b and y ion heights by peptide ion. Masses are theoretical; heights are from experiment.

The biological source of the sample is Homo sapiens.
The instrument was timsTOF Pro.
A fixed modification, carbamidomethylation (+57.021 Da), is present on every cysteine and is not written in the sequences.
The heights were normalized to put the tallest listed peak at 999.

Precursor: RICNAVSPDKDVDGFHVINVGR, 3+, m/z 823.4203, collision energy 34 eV
- 445.252	394 "y4"
- 499.780	106 "y9++"
- 544.266	403 "b4"
- 558.336	250 "y5"
- 606.828	999 "y11++"
- 628.806	423 "b11++"
- 657.404	230 "y6"
- 664.341	307 "y12++"
- 678.340	547 "b12++"
- 714.372	327 "b6"
- 735.854	221 "b13++"
- 794.463	125 "y7"
- 801.404	221 "b7"
- 906.428	394 "b16++"
- 941.532	115 "y8"
- 955.963	423 "b17++"
- 962.997	413 "y18++"
- 998.553	547 "y9"
- 1013.483	365 "b9"
- 1020.019	739 "y19++"
- 1119.060	394 "b20++"

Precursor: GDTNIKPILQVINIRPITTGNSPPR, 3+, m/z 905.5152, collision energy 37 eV
- 388.146	467 "b4"
- 501.230	741 "b5"
- 520.280	774 "y10++"
- 598.331	612 "y11++"
- 629.325	564 "b6"
- 726.378	532 "b7"
- 938.542	435 "y17++"
- 942.500	580 "y9"
- 1043.610	999 "y19++"
- 1044.612	322 "b19++"
- 1107.658	338 "y20++"
- 1173.661	338 "b22++"

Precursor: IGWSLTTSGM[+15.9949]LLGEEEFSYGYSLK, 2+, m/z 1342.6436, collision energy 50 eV
- 260.197	806 "y2"
- 347.229	352 "y3"
- 444.224	613 "b4"
- 510.292	670 "y4"
- 557.308	284 "b5"
- 567.314	409 "y5"
- 658.356	613 "b6"
- 730.377	261 "y6"
- 759.404	125 "b7"
- 903.457	114 "b9"
- 964.477	136 "y8"
- 1050.492	999 "b10"
- 1163.577	114 "b11"
- 1222.563	454 "y10"
- 1276.661	227 "b12"
- 1333.682	125 "b13"
- 1408.627	148 "y12"

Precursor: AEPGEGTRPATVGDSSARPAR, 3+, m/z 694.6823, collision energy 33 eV
- 329.193	414 "y6++"
- 372.709	999 "y7++"
- 484.204	242 "b5"
- 508.268	555 "y10++"
- 798.374	121 "b8"
- 892.954	686 "y18++"
- 941.480	414 "y19++"
- 1338.628	101 "b14"

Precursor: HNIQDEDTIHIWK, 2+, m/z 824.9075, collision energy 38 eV
- 252.109	456 "b2"
- 333.192	801 "y2"
- 365.193	999 "b3"
- 446.276	641 "y3"
- 493.252	654 "b4"
- 583.335	740 "y4"
- 608.279	493 "b5"
- 737.321	629 "b6"
- 852.348	148 "b7"
- 1041.536	123 "y8"
- 1066.480	567 "b9"
- 1203.539	271 "b10"
- 1316.623	247 "b11"
- 1397.706	136 "y11"

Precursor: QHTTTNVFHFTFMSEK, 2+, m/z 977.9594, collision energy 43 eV
- 266.125	999 "b2"
- 363.187	403 "y3"
- 641.296	596 "y5"
- 742.344	193 "y6"
- 929.448	368 "b8"
- 1026.471	421 "y8"
- 1066.506	403 "b9"
- 1173.540	701 "y9"

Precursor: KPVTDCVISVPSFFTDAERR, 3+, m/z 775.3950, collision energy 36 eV
- 226.155	833 "b2"
- 266.154	441 "y4++"
- 325.223	696 "b3"
- 331.220	627 "y2"
- 374.191	519 "y6++"
- 400.702	108 "b7++"
- 426.271	754 "b4"
- 521.259	783 "y8++"
- 531.300	362 "y4"
- 541.298	696 "b5"
- 613.302	842 "y10++"
- 646.327	196 "y5"
- 662.836	304 "y11++"
- 701.329	225 "b6"
- 706.352	793 "y12++"
- 747.374	225 "y6"
- 762.894	637 "y13++"
- 789.405	646 "b14++"
- 800.397	343 "b7"
- 812.428	392 "y14++"
- 892.443	676 "y15++"
- 894.443	166 "y7"
- 913.481	372 "b8"
- 949.957	264 "y16++"
- 1000.481	598 "y17++"
- 1000.513	343 "b9"
- 1041.511	108 "y8"
- 1050.015	509 "y18++"
- 1075.533	108 "b19++"
- 1098.541	999 "y19++"
- 1099.582	382 "b10"
- 1196.634	548 "b11"
- 1225.596	725 "y10"

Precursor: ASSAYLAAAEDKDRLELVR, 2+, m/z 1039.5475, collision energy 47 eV
- 387.271	999 "y3"
- 593.293	338 "b6"
- 629.398	615 "y5"
- 664.330	369 "b7"
- 735.367	707 "b8"
- 785.499	753 "y6"
- 806.404	184 "b9"
- 1028.621	384 "y8"

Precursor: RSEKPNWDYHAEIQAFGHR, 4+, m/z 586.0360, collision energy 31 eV
- 299.669	438 "b5++"
- 312.178	313 "y2"
- 369.199	343 "y3"
- 373.183	301 "b3"
- 449.730	284 "b7++"
- 501.278	272 "b4"
- 507.244	520 "b8++"
- 516.268	491 "y4"
- 583.297	301 "y10++"
- 587.305	999 "y5"
- 588.775	337 "b9++"
- 657.305	567 "b10++"
- 664.828	438 "y11++"
- 692.823	821 "b11++"
- 712.374	284 "b6"
- 715.363	473 "y6"
- 757.345	692 "b12++"
- 813.887	561 "b13++"
- 872.403	242 "y14++"
- 898.453	420 "b7"
- 957.490	59 "y8"
- 986.969	266 "b16++"
- 1013.480	284 "b8"
- 1028.527	372 "y9"

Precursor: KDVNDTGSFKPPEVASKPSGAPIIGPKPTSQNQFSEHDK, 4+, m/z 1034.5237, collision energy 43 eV
- 244.129	627 "b2"
- 572.267	255 "b5"
- 730.337	999 "b7"
- 817.369	882 "b8"
- 850.405	414 "y15++"
- 890.400	106 "y7"
- 900.960	595 "b17++"
- 964.437	276 "b9"
- 1012.016	128 "y18++"
- 1076.045	691 "y20++"
- 1092.532	106 "b10"
- 1162.100	106 "b23++"
- 1168.088	266 "y22++"
- 1232.135	308 "y23++"
- 1473.751	797 "y28++"
- 1659.859	457 "y31++"

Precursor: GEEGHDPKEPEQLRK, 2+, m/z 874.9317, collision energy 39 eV
- 510.194	410 "b5"
- 544.357	54 "y4"
- 625.221	999 "b6"
- 673.399	54 "y5"
- 770.452	238 "y6"
- 850.369	227 "b8"
- 899.495	113 "y7"
- 979.412	270 "b9"
- 1124.642	265 "y9"
- 1205.507	119 "b11"

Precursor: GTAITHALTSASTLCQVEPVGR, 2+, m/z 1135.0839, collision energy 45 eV
- 428.262	787 "y4"
- 557.304	197 "y5"
- 581.304	681 "b6"
- 652.341	999 "b7"
- 656.373	620 "y6"
- 765.425	863 "b8"
- 944.462	923 "y8"
- 1057.546	939 "y9"

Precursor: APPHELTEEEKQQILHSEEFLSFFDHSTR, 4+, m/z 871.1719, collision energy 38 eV
- 250.632	599 "y4++"
- 276.167	272 "y2"
- 363.199	281 "y3"
- 403.209	309 "b4"
- 438.217	418 "b8++"
- 455.214	554 "y7++"
- 498.730	627 "y8++"
- 500.258	599 "y4"
- 502.738	636 "b9++"
- 532.251	627 "b5"
- 555.272	527 "y9++"
- 567.259	182 "b10++"
- 615.284	390 "y5"
- 645.336	454 "b6"
- 693.328	436 "y11++"
- 695.336	263 "b12++"
- 757.849	118 "y12++"
- 762.353	999 "y6"
- 801.365	754 "y13++"
- 815.907	418 "b14++"
- 869.895	191 "y14++"
- 872.449	227 "b15++"
- 875.426	445 "b8"
- 909.421	554 "y7"
- 926.437	182 "y15++"
- 982.979	227 "y16++"
- 984.495	254 "b17++"
- 996.453	390 "y8"
- 1047.008	363 "y17++"
- 1109.537	418 "y9"
- 1113.537	209 "b19++"
- 1133.511	291 "b10"
- 1187.072	400 "b20++"
- 1243.614	191 "b21++"
- 1256.606	372 "y10"

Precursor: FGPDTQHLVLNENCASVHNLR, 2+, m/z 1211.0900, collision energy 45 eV
- 539.305	999 "y4"
- 638.373	154 "y5"
- 896.426	369 "b8"
- 995.495	353 "b9"
- 1070.516	154 "y9"